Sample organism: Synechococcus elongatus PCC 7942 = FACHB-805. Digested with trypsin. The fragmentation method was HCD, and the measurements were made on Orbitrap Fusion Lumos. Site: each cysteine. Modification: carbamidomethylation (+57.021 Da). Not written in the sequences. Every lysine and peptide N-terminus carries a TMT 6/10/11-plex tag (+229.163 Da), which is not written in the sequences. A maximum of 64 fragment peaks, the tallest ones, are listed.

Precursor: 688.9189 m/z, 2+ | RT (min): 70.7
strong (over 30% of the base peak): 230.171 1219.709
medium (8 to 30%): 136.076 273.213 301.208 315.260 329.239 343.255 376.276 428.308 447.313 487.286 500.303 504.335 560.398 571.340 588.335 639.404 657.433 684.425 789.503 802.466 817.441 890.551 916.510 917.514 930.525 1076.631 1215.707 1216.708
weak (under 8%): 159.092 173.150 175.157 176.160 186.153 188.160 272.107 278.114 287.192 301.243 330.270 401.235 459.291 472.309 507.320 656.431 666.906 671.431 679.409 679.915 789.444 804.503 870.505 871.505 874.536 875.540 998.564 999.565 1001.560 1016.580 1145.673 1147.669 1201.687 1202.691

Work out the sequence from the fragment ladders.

Precursor m/z 688.9189, charge 2+, neutral mass 1375.823 Da.

y series, read from the C-terminus, starting from water plus a proton (19.018):
y1 376.276: +357.258 = K(+229.16)
y2 447.313: +71.037 = A
y3 560.398: +113.085 = L/I
y5 789.503: +229.105 = a gap that could be Q + T
y6 890.551: +101.048 = T
y7 1076.631: +186.080 = W
Last y ion to whole peptide (MH+): 300.20 = A with the terminal +229.16

b series, read from the N-terminus, starting from a proton (1.007):
b1 301.208: +300.201 = A with the terminal +229.16
b2 487.286: +186.078 = W
b3 588.335: +101.049 = T
b5 817.441: +229.106 = a gap that could be Q + T
b6 930.525: +113.084 = L/I
b7 1001.560: +71.035 = A
MH+ - H2O - last b ion: 357.26 = K(+229.16)

These steps get as far as AWT{229.106}LAK, leaving the gaps open. L is written for L/I.

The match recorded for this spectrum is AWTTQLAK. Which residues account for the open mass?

- TQ: calculated 229.106, observed 229.106
Peptide mass: 1375.823 Da (calculated).

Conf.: 0.99
Fragment assignments: 159.09 immonium W, 230.17 tag ion, 273.21 a1, 301.21 b1, 376.28 y1, 447.31 y2, 459.29 a2, 487.29 b2, 560.40 y3, 588.34 b3, 671.43 y4-NH3, 679.92 p-H2O(2+), 789.44 a5, 789.50 y5, 817.44 b5, 890.55 y6, 930.53 b6, 1001.56 b7, 1076.63 y7
Likely co-fragmented peptide: GGGVALWQK (2+), giving 401.24 b3, 500.30 b4, 504.34 y2, 571.34 b5, 684.43 b6, 870.51 b7, 874.54 y5, 998.56 b8